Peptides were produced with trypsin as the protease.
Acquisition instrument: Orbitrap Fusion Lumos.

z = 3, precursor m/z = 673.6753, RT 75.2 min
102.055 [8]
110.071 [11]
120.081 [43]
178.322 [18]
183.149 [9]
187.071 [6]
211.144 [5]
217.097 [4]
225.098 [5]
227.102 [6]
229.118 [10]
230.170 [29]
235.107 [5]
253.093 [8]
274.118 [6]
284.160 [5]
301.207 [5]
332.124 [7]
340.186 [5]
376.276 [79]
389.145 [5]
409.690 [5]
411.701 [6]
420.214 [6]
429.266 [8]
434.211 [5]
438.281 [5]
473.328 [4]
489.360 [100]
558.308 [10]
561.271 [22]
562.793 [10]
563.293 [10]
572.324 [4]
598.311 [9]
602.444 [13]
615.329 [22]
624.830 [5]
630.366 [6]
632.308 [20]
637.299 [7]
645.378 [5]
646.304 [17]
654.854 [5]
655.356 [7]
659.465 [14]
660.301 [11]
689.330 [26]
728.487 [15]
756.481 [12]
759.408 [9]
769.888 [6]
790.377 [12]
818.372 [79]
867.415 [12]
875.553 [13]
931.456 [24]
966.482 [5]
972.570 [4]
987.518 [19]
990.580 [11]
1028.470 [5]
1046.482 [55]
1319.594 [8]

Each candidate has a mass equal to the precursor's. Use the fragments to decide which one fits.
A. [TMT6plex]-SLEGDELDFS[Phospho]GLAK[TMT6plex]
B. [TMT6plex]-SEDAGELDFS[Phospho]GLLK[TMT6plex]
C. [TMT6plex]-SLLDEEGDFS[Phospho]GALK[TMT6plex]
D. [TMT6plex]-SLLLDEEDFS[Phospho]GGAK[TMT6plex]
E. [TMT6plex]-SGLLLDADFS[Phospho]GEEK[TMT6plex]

Chosen: B ([TMT6plex]-SEDAGELDFS[Phospho]GLLK[TMT6plex]).

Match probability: 0.99
Ions assigned: y1 +K[TMT6plex] = 376.276, y2 +L = 489.360, y3 +L = 602.444, y4 +G = 659.465, b3 +[TMT6plex]-SED = 561.271, b4 +A = 632.308, b5 +G = 689.330, b6 +E = 818.372, b7 +L = 931.456, b8 +D = 1046.482, y5-98 = 728.487, y6-98 = 875.553, y6-98^2+ = 438.281, y7-98 = 990.580, b8-18 = 1028.470, b11-98 = 1319.594, a6 = 790.377, DA internal = 187.071, LD internal = 229.118, imm. E = 102.055, imm. F = 120.081, cleaved tag = 230.170